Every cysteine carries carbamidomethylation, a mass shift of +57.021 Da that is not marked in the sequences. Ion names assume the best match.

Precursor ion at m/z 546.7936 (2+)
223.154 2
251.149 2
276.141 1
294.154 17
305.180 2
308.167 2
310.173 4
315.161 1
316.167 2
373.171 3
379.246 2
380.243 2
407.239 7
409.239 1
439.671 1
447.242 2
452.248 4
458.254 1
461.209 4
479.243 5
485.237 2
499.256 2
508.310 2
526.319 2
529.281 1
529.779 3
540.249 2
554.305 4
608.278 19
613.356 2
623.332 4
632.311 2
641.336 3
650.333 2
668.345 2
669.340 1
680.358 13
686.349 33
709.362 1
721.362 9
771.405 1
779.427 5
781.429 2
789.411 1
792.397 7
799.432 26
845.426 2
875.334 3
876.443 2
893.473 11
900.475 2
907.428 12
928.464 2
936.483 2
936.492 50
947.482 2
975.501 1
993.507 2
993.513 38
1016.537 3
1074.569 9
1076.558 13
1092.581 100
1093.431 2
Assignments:
| m/z | ion |
|---|---|
| 305.18 | y3 |
| 452.25 | y4 |
| 686.35 | y6 |
| 799.43 | y7 |
| 936.49 | y8 |
| 993.51 | y9 |
| 294.15 | b3 |
| 407.24 | b4 |
| 554.31 | b5 |
| 641.34 | b6 |
| 845.43 | b8 |
| 781.43 | y7-H2O |
| 975.50 | y9-H2O |
| 276.14 | b3-H2O |
| 623.33 | b6-H2O |
| 928.46 | b9-H2O |
| 379.25 | a4 |
| 1092.58 | precursor |
| 223.15 | internal HI-CO |
| 251.15 | internal HI |
Peptide call: VGHIFSFGTK
Estimated confidence: high, 99%
Mods: none | Formula: C52H77N13O13 | Precursor mass error: -3.4 ppm | Explained intensity: 64% | Backbone bonds with an ion: 8 of 9 | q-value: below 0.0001 | Protein match: Proline--tRNA ligase (proS, B8GWT1) | Protein positions: 283-292 | Protein's organism: Caulobacter vibrioides | Specificity: one end was not made by the enzyme

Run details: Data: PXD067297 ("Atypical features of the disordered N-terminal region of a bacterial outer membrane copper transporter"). The sample is from Caulobacter vibrioides NA1000. Sample conditions: strain: NA1000; medium: PYE. Protease: trypsin. MS/MS acquired on timsTOF Pro.